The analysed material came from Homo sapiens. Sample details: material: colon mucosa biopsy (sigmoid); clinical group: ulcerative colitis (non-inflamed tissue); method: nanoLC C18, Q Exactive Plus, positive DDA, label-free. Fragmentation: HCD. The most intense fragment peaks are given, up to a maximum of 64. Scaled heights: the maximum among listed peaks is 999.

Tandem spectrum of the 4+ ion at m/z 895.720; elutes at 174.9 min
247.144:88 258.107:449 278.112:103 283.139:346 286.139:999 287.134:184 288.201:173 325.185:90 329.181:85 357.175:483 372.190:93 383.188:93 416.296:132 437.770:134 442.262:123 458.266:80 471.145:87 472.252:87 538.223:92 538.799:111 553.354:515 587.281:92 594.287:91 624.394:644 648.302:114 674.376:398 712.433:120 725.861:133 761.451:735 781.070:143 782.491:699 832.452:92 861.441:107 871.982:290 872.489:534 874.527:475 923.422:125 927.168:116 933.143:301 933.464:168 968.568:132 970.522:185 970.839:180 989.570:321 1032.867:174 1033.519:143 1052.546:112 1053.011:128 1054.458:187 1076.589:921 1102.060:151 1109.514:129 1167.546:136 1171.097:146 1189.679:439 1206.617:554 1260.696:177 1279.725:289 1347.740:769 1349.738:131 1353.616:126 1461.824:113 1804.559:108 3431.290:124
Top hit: GKKVADALTN(+0.98)AVAHVDDMPNALSALSDLHAHKLR (0.65); GKKVADALTNAVAHVDDMPN(+0.98)ALSALSDLHAHKLR (0.25); GKKVADALTNAVAHVDDMPNALSALSDLHAHKLR picked at isotope +1 (0.05)
Protein: Hemoglobin subunit alpha (HBA1, P69905) | Organism: Homo sapiens
Explained peaks (best match): {"288.201": "y2", "416.296": "y3", "553.354": "y4", "624.394": "y5", "761.451": "y6", "874.527": "y7", "437.770": "y7(2+)", "989.570": "y8", "1076.589": "y9", "538.799": "y9(2+)", "1189.679": "y10", "1260.696": "y11", "1347.740": "y12", "674.376": "y12(2+)", "871.982": "y16(2+)", "1052.546": "y19(2+)", "1102.060": "y20(2+)", "933.143": "y26(3+)", "970.839": "y27(3+)", "1032.867": "y29(3+)", "258.107": "internal ADA", "283.139": "internal PNA", "286.139": "internal VAD", "357.175": "internal VADA", "872.489": "y16(2+) isotope"}